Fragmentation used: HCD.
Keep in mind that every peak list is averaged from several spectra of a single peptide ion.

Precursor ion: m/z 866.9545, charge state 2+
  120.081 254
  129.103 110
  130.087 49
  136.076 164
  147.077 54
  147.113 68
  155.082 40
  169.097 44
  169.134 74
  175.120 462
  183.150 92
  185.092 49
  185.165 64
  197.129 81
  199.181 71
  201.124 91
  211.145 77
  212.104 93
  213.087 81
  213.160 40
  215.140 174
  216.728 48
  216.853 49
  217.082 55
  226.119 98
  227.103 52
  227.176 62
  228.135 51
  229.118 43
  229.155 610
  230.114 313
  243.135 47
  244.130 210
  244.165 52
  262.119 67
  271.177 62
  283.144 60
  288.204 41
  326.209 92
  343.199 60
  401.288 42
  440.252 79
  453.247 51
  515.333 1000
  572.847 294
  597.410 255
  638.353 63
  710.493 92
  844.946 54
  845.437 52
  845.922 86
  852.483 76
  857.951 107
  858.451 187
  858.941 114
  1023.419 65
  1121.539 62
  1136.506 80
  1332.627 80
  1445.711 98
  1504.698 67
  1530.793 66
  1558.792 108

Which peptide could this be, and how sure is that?
Q(pyro)TFNDDYRIPVLIR (secure)

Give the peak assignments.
{"175.12": "y1", "288.20": "y2", "401.29": "y3", "597.41": "y5", "710.49": "y6", "515.33": "y8++", "572.85": "y9++", "213.09": "b2", "1023.42": "b8", "1136.51": "b9", "1332.63": "b11", "1445.71": "b12", "1558.79": "b13", "271.18": "y2-NH3", "185.09": "a2", "1530.79": "a13", "857.95": "parent-H2O++", "858.45": "parent-NH3++", "169.13": "int PV-CO", "183.15": "int IP-CO", "185.17": "int VL-CO", "197.13": "int PV", "199.18": "int LI-CO", "211.15": "int IP", "213.16": "int VL", "227.18": "int LI", "262.12": "int FN", "120.08": "immonium F", "136.08": "immonium Y", "858.94": "parent-NH3++ M+1"}

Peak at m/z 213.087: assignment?
At m/z 213.087: b2, corresponding to the first 2 residues (QT), charge 1+.

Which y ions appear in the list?
y1, y2, y3, y5, y6, y8 and y9.

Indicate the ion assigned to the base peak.
The m/z 515.333 peak is y8++, meaning the last 8 residues (YRIPVLIR), charge 2+.